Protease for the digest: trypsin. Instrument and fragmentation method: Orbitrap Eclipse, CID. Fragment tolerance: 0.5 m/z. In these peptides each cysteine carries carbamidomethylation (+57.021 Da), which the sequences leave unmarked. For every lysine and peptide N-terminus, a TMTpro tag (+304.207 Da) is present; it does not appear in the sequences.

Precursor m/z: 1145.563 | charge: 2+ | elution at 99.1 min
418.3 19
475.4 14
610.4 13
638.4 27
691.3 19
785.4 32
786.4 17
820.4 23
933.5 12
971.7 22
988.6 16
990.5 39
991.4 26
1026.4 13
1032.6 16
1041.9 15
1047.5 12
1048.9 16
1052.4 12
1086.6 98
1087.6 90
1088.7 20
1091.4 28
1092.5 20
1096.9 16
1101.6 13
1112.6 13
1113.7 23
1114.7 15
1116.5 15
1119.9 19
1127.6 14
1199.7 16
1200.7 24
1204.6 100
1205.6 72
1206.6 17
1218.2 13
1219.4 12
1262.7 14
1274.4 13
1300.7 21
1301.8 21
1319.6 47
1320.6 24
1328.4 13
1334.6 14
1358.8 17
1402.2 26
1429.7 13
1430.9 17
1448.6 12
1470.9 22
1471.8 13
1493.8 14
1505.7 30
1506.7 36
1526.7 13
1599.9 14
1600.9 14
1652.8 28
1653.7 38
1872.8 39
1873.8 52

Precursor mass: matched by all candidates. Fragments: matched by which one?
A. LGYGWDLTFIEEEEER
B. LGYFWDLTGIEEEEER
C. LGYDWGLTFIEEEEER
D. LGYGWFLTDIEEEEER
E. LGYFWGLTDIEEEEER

B (LGYFWDLTGIEEEEER). Series b and y, matched ions: 10 for A, 20 for B, 10 for C, 12 for D and 16 for E.

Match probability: 99%
Fragment matches: 418.3 is b1, 475.4 is b2, 610.4 is a3, 638.4 is b3, 691.3 is y5, 785.4 is b4, 786.4 is b4 13C, 820.4 is y6, 933.5 is y7, 971.7 is b5, 990.5 is y8, 991.4 is y8 13C, 1086.6 is b6, 1091.4 is y9, 1092.5 is y9 13C, 1199.7 is b7, 1204.6 is y10, 1205.6 is y10 13C, 1300.7 is b8, 1319.6 is y11, 1320.6 is y11 13C, 1470.9 is b10, 1471.8 is b10 13C, 1505.7 is y12, 1599.9 is b11, 1600.9 is b11 13C, 1652.8 is y13, 1872.8 is y15, 1873.8 is y15 13C